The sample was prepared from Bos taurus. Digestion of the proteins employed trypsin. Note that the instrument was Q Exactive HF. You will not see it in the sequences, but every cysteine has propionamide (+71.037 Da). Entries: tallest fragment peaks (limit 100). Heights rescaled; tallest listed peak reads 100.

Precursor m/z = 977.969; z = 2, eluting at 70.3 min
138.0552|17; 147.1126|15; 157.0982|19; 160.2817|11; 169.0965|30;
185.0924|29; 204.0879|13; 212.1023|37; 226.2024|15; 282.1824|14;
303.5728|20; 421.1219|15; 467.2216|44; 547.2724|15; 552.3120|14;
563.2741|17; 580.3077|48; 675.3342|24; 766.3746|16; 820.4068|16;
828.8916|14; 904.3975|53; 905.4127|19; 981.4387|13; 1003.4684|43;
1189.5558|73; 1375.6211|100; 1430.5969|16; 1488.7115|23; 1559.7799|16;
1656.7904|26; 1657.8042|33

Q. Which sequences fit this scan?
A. SPNPALWWVNDQGDEVK
Chance of being right: 0.99

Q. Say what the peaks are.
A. y1 147.11, a2 157.10, int PA 169.10, b2 185.09, int PN 212.10, int PAL 282.18, b5 467.22, y5 547.27, a6 552.31, b6-NH3 563.27, b6 580.31, y6 675.33, b7 766.37, y14-NH3++ 820.41, y14++ 828.89, y8 904.40, y9 1003.47, y10 1189.56, y11 1375.62, y12 1488.71, y13 1559.78, y14 1656.79, y14 iso1 1657.80

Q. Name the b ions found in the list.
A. b2, b5, b6 and b7.

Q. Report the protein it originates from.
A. Acyl-coenzyme A synthetase ACSM1, mitochondrial (ACSM1, Q9BEA2), residues 69 to 85.

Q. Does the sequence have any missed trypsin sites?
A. Zero missed sites.